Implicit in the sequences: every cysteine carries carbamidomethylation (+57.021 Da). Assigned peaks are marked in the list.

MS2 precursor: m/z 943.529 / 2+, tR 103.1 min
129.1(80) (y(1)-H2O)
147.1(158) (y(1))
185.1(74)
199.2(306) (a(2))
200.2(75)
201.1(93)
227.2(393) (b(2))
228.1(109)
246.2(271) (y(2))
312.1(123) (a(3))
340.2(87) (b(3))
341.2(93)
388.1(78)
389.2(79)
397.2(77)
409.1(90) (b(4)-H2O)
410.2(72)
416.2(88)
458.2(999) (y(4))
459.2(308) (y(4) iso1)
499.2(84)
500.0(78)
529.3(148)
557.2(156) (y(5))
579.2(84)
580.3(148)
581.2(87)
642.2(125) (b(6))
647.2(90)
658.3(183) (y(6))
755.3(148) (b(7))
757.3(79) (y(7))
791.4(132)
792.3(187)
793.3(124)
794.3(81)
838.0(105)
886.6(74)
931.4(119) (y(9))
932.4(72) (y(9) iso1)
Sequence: IILSTNIAESSVTVPDVK
Probability: 0.99
Molecular formula: C83H144N20O29; Calculated monoisotopic mass: 1885.0408 Da; Source protein: ATP-dependent RNA helicase TDRD9 (Tdrd9, Q14BI7); Protein's organism: Mus musculus; Observed mass: 1885.043 Da; Order taken from the database: S4-N6, A8-E9, P15-D16

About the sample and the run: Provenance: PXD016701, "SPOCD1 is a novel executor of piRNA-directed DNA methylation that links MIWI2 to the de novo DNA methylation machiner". Species: Mus musculus. The study asks how the piRNA-guided protein MIWI2 directs de novo DNA methylation of young transposable elements in male foetal germ cells. Anti-HA affinity purifications from foetal testes of mice carrying HA-tagged SPOCD1 were compared with the same purification from wild-type testes to find SPOCD1-associated proteins, with lysates treated with benzonase. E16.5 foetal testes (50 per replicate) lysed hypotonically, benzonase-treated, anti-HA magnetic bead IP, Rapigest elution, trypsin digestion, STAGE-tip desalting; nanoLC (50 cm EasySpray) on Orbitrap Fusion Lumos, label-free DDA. Recorded for this sample: material: foetal testis; time: embryonic day 16.5; genotype: Spocd1 HA-tagged (Spocd1HA/+); treatment: benzonase; extract: anti-HA immunoprecipitation. Digestion: trypsin. Data were collected with HCD fragmentation on Orbitrap Fusion Lumos. MS2 resolution: low (0.5 m/z tolerance).